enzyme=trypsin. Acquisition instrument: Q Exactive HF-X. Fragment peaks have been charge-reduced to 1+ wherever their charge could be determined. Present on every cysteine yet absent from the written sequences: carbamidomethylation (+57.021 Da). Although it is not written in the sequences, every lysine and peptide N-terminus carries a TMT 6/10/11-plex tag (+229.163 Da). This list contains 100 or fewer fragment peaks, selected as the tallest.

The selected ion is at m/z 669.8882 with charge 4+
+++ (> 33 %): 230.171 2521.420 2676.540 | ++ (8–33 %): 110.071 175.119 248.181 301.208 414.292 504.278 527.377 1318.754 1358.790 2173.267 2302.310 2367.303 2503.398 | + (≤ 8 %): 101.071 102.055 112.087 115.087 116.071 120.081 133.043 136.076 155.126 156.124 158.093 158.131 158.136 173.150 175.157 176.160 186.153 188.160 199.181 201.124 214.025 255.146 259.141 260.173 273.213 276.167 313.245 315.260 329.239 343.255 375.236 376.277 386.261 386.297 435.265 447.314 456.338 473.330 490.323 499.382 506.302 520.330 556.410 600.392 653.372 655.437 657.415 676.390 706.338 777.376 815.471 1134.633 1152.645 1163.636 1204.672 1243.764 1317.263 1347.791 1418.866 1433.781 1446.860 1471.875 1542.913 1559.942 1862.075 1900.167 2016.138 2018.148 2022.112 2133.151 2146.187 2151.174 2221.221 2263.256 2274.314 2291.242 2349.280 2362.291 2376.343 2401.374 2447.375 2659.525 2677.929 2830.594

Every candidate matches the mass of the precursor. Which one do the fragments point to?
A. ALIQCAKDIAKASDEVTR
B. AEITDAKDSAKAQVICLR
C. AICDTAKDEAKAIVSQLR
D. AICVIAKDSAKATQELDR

Option A.

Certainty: confident
Explained peaks:
175.119 → y1
276.167 → y2
375.236 → y3
504.278 → y4
706.338 → y6
777.376 → y7
1134.633 → y8
1318.754 → y10
1433.781 → y11
1862.075 → y13
2022.112 → y14
2263.256 → y16
2376.343 → y17
301.208 → b1
414.292 → b2
527.377 → b3
655.437 → b4
815.471 → b5
1243.764 → b7
1358.790 → b8
1471.875 → b9
1542.913 → b10
1900.167 → b11
2173.267 → b14
2302.310 → b15
2401.374 → b16
158.093 → y1-NH3
259.141 → y2-NH3
2133.151 → y15-NH3
273.213 → a1
386.297 → a2
499.382 → a3
2274.314 → a15
2676.540 → parent
657.415 → int(AKDI)
101.071 → imm(Q)
102.055 → imm(E)
112.087 → imm(R-NH3)
133.043 → imm(C(cam))
230.171 → cleaved tag